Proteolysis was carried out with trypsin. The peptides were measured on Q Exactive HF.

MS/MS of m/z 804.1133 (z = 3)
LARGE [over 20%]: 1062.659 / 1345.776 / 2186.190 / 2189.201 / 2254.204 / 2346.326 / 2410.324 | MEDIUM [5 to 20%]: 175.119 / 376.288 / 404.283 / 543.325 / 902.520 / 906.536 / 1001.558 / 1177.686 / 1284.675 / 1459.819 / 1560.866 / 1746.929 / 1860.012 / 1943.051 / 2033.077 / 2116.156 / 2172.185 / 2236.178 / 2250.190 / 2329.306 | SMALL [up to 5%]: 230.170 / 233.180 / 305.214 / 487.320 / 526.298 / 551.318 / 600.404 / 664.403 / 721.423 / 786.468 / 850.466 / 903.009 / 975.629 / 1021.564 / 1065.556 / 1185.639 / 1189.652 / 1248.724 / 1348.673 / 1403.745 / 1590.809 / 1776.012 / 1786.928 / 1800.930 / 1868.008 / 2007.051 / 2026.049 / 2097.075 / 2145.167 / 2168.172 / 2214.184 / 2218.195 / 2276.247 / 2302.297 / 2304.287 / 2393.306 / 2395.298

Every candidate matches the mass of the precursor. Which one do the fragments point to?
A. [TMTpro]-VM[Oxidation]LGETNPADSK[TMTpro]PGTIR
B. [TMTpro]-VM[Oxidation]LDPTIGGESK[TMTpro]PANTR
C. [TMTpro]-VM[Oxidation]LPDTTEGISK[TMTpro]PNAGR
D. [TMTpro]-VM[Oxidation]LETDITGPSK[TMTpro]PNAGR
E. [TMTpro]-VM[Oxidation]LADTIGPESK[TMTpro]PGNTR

Option A. For the b and y ions, the match counts are 20 for A, 8 for B, 8 for C, 8 for D and 11 for E.

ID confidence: firm, 99%
Labelled peaks: y1+ at 175.119, tag ion at 305.214, a1+ at 376.288, b1+ at 404.283, b2-CH4SO+ at 487.320, y5-NH3+ at 526.298, y5+ at 543.325, b2+ at 551.318, b3-CH4SO+ at 600.404, b3+ at 664.403, b4+ at 721.423, b5-CH4SO+ at 786.468, b5+ at 850.466, y6+ at 975.629, b7-CH4SO+ at 1001.558, y7+ at 1062.659, b7+ at 1065.556, y8+ at 1177.686, y9+ at 1248.724, b10-CH4SO+ at 1284.675, y10+ at 1345.776, b10+ at 1348.673, y11+ at 1459.819, y12+ at 1560.866, y14+ at 1746.929, y15+ at 1860.012, b12+ at 1868.008, y16-CH4SO+ at 1943.051, y16+ at 2007.051, b16-H2O+ at 2218.195, precursor+ at 2410.324